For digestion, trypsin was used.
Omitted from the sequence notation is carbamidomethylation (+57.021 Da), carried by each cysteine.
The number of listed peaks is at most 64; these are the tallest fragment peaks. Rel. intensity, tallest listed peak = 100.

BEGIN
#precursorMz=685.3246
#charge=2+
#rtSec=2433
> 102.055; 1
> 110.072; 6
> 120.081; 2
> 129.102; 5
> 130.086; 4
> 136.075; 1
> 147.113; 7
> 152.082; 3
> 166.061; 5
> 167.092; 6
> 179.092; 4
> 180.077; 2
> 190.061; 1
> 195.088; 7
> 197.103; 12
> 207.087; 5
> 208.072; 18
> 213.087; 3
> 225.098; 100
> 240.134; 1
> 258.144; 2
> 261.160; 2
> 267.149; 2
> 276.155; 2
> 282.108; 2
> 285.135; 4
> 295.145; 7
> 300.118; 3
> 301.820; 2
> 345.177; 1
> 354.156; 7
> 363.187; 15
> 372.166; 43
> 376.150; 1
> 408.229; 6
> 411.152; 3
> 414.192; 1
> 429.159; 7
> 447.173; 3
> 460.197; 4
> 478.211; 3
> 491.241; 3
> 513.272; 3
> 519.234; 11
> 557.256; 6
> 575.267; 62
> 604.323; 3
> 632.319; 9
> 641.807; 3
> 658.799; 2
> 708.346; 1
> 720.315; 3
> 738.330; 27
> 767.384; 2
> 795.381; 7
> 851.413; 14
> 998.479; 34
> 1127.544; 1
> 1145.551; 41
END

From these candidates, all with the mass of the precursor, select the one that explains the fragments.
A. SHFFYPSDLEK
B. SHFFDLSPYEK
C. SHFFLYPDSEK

Final answer: C, SHFFLYPDSEK.

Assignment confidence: near certain
Peak labels: 147.113 y1, 276.155 y2, 363.187 y3, 478.211 y4, 575.267 y5, 738.330 y6, 851.413 y7, 998.479 y8, 1145.551 y9, 641.807 y10++, 225.098 b2, 372.166 b3, 519.234 b4, 632.319 b5, 795.381 b6, 129.102 y1-H2O, 130.086 y1-NH3, 258.144 y2-H2O, 345.177 y3-H2O, 557.256 y5-H2O, 720.315 y6-H2O, 1127.544 y9-H2O, 207.087 b2-H2O, 354.156 b3-H2O, 197.103 a2, 491.241 a4, 604.323 a5, 767.384 a6, 213.087 PD internal, 261.160 FL internal, 267.149 FF-CO internal, 282.108 PDS-H2O internal, 285.135 HF internal, 295.145 FF internal, 300.118 PDS internal, 376.150 YPD internal, 408.229 FFL internal, 429.159 PDSE internal, 102.055 imm E, 110.072 imm H, 120.081 imm F, 136.075 imm Y